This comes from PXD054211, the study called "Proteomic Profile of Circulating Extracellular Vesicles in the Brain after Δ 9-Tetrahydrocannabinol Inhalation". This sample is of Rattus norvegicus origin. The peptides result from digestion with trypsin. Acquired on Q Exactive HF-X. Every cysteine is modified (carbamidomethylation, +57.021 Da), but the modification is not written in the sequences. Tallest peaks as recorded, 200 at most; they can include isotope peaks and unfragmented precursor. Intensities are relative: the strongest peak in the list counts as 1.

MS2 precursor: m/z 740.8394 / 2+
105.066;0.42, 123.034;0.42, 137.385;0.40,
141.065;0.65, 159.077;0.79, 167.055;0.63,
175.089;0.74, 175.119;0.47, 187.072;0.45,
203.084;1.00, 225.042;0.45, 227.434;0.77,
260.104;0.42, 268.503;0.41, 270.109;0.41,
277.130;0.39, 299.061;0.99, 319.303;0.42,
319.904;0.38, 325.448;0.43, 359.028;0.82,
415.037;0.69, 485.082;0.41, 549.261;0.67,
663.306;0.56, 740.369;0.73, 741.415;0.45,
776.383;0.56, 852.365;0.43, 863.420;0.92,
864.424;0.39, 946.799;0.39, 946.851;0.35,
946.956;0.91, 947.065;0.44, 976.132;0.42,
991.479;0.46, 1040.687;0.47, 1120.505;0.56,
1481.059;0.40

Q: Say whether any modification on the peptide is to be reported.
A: Nope.

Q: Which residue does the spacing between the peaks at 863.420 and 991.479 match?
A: The observed gap, 128.059, agrees with the residue mass of glutamine (Q), 128.059.

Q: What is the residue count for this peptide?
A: 14 residues in total.

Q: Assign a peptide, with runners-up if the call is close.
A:
* MAGTEQSLNSASER (prob. 99%)

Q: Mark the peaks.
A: y1 = 175.119, y5 = 549.261, y6 = 663.306, y7 = 776.383, y8 = 863.420, y9 = 991.479, y10 = 1120.505, b2 = 203.084, b3 = 260.104, a2 = 175.089, y8 iso1 = 864.424

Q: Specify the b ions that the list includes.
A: b2 and b3.

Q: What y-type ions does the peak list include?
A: y1, y5, y6, y7, y8, y9 and y10.

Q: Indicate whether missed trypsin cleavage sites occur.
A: Zero missed sites.